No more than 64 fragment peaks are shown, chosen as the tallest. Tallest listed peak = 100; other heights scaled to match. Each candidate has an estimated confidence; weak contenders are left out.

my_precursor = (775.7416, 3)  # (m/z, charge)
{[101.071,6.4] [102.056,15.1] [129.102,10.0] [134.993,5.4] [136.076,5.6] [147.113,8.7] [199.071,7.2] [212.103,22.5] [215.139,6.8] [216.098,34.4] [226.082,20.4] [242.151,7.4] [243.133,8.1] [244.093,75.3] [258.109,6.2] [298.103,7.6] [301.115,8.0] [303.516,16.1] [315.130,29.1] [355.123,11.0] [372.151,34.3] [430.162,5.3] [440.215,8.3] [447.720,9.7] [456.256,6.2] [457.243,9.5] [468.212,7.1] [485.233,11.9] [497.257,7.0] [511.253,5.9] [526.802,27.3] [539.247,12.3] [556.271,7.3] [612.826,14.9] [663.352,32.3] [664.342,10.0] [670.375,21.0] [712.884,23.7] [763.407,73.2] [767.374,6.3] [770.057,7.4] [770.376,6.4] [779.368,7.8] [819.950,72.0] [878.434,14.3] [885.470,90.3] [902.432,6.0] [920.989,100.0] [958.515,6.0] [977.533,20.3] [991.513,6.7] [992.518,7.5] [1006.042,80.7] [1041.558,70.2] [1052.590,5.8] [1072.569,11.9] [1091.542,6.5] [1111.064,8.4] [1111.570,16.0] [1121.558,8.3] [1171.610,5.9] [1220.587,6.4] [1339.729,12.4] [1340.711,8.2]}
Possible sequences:
- NEAGLAMLTVTGDNVQVRPSPR - secure, 99%
Chemical formula: C97H165N31O33S | Intensity explained: 75% | Bond coverage: 12 of 21 | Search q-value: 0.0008 | Source protein: SpoIID/LytB domain-containing protein (KB449_07910, A0ABT6TDH8) | Measured neutral mass: 2324.203 Da | Stretches of unproven order: N1-E2, G12-D13, N14-R18, P19-R22
Annotation: y17++ (920.989), y16++ (885.470), y19++ (1006.042), b2 (244.093), y14++ (763.407), y15++ (819.950), y20++ (1041.558), a2 (216.098), b4 (372.151), y12++ (663.352), b3 (315.130), y9++ (526.802), y13++ (712.884), b2-H2O (226.082), y18++ (977.533), imm(E) (102.056), y11++ (612.826), b6-NH3 (539.247), b5 (485.233), b4-NH3 (355.123), a5 (457.243), b3-NH3 (298.103), AGL internal (242.151), parent-NH3+++ (770.057), b6 (556.271), b5-NH3 (468.212), LT internal (215.139), imm(Q) (101.071), EAG internal (258.109), y4 (456.256), y9 (1052.590)

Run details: Organism: Cohnella sp. Sample details: strain: 56 VKM B-36720; genome: JAZDQE000000000; material: culture supernatant (secretome); extract: in-gel tryptic digest. The sample was digested using trypsin. MS instrument: Q Exactive HF | fragmentation: HCD.